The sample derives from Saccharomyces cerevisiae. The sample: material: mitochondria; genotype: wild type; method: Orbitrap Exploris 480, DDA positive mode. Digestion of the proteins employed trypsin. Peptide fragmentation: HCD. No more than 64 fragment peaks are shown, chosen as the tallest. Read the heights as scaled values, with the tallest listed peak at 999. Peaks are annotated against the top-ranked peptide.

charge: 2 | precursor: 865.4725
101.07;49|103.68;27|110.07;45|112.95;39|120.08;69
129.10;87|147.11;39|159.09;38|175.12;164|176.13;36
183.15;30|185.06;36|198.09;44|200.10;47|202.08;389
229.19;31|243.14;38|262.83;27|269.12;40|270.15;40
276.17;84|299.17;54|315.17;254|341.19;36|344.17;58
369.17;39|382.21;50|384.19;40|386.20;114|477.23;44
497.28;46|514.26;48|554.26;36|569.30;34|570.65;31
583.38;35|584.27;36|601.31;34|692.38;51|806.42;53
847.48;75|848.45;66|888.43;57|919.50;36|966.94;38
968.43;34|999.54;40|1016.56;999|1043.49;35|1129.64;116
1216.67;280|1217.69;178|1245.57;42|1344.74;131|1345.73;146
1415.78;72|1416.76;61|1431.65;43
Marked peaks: y1 (175.12) | y2 (276.17) | y6 (692.38) | y7 (806.42) | y8 (919.50) | y9 (1016.56) | y10 (1129.64) | y11 (1216.67) | y12 (1344.74) | y13 (1415.78) | b2 (202.08) | b3 (315.17) | b4 (386.20) | b5 (514.26) | b6 (601.31) | y9-17 (999.54) | b2-17 (185.06) | b4-17 (369.17) | b6-17 (584.27) | internal AQ (200.10) | internal NLA (299.17) | internal PINAT (497.28) | immonium Q (101.07)
Best candidate: SNLAQSLPINATMITR
Posterior probability: 99%
Modifications: none
Calculated monoisotopic mass: 1728.9193 Da
Mass error: +6.5 ppm
Cleavages seen: 11 of 15
Taxon: Saccharomyces cerevisiae
Precursor neutral mass: 1728.930 Da
Order not shown by the fragments: S1-N2, A11-I14